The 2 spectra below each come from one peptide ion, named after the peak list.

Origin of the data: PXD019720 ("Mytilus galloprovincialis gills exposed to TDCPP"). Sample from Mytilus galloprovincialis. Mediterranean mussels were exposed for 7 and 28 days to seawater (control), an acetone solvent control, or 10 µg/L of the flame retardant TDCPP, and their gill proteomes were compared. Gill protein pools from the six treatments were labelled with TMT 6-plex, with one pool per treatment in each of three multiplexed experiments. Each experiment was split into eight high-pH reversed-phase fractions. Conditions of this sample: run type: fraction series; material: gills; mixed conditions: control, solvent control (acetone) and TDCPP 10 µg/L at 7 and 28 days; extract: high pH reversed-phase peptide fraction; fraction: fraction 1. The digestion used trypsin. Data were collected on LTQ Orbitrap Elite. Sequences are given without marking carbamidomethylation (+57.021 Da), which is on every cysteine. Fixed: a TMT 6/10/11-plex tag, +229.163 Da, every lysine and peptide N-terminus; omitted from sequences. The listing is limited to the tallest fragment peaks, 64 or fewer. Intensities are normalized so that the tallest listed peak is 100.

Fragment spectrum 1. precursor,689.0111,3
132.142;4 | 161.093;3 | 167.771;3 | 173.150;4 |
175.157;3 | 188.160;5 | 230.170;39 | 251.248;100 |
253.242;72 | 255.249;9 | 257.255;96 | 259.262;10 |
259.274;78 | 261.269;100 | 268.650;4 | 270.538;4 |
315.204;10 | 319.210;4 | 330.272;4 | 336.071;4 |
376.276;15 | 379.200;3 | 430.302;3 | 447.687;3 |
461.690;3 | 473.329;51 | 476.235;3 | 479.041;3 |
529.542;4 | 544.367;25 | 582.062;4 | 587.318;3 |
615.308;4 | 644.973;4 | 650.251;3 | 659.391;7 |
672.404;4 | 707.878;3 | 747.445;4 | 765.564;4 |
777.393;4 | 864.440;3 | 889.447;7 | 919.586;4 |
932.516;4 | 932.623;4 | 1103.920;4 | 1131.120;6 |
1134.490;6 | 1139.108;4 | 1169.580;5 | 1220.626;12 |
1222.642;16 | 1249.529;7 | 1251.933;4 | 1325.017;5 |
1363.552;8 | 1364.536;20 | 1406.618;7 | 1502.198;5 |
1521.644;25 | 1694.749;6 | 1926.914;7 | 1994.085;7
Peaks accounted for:
y1 376.28
y2 473.33
y3 544.37
y4 659.39
y6 889.45
b4 932.52
b8 1406.62
b9 1521.64
y5-NH3++ 379.20
cleaved tag 230.17
Sequence: KDDDEDDDDAPK
Probability: 99%
Not ruled out: -
Calculated mass: 2064.0104 Da
Organism: Mytilus galloprovincialis
Measured neutral mass: 2064.011 Da
Order not fixed by the main ion series: K1-D4, E5-D6

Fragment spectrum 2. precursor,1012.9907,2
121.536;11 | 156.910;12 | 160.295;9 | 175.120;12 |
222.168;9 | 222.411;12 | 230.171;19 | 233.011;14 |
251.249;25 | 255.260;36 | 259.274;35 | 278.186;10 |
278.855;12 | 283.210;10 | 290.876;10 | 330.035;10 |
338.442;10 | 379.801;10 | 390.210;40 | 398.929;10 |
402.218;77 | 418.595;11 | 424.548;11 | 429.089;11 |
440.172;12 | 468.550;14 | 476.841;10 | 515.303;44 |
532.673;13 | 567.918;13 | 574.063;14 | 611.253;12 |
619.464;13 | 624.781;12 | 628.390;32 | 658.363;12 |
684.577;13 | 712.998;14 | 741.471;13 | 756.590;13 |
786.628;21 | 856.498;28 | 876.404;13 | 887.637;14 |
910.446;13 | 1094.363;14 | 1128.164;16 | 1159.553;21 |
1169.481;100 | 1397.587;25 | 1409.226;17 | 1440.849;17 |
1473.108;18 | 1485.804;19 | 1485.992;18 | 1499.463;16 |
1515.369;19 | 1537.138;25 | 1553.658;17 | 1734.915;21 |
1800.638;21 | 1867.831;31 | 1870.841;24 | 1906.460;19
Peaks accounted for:
y1 175.12
y3 390.21
y11 1169.48
y13 1397.59
b2 402.22
b3 515.30
b4 628.39
b5 741.47
b6 856.50
cleaved tag 230.17
Sequence: GDIIIDGGNSEYGDTNR
Probability: 90%
Not ruled out: -
Calculated mass: 2023.9650 Da
Organism: Mytilus galloprovincialis
Measured neutral mass: 2023.967 Da
Order not fixed by the main ion series: G1-D2, G7-D14, T15-N16